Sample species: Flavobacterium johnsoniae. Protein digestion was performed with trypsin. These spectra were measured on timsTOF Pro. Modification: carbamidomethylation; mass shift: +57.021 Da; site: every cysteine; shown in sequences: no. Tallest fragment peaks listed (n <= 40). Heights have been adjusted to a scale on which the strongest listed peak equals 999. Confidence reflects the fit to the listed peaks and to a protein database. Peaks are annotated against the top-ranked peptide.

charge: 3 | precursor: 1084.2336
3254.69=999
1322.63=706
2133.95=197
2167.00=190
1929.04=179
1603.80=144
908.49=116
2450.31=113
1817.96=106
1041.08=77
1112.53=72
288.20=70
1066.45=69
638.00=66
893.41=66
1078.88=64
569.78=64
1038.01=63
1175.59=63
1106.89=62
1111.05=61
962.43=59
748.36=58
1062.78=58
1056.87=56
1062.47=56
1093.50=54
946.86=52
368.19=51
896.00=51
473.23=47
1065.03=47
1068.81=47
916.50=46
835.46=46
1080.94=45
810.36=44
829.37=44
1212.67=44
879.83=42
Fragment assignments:
* 569.78 = y10 2+
* 1322.63 = y12 +PS
* 473.23 = b6
* 962.43 = b10
* 908.49 = b18 2+
* 1929.04 = b19 +I
Rank 1: AGASSVSELCIVGKPVIFIPSPNVAEDHQTK
Chance of being right: 60%
Measured neutral mass: 3249.679 Da